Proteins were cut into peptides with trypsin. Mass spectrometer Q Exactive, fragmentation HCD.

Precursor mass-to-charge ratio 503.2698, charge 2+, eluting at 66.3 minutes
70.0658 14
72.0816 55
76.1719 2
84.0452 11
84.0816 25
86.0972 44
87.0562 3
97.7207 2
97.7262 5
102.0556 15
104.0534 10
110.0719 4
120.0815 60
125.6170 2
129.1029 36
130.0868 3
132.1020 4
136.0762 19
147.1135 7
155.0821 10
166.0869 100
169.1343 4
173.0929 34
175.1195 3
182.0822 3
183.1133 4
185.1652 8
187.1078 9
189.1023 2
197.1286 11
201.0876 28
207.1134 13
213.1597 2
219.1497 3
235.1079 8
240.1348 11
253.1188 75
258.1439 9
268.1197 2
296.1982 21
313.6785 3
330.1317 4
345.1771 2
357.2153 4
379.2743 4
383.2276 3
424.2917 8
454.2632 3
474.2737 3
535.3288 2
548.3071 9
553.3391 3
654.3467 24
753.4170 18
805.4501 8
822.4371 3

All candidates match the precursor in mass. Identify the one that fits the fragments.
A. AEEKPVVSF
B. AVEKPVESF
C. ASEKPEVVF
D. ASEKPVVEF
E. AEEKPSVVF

A fits best. b and y ions that find a matching peak: 8 for A, 3 for B, 1 for C, 1 for D and 5 for E.

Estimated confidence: confident
Explained peaks: 166.0869 -> y1 | 253.1188 -> y2 | 120.0815 -> immonium F | 72.0816 -> immonium V | 173.0929 -> a2 | 201.0876 -> b2 | 84.0816 -> immonium K-NH3 | 654.3467 -> b6 | 296.1982 -> int(PVV) | 753.4170 -> b7 | 102.0556 -> immonium E | 70.0658 -> immonium P | 84.0452 -> immonium E-H2O | 197.1286 -> int(PV) | 240.1348 -> int(EK-H2O) | 187.1078 -> int(VS) | 548.3071 -> y5 | 258.1439 -> int(EK) | 235.1079 -> y2-H2O | 424.2917 -> int(KPVV) | 805.4501 -> y7 | 169.1343 -> int(PV-CO) | 330.1317 -> b3 | 822.4371 -> b8-H2O | 383.2276 -> int(PVVS)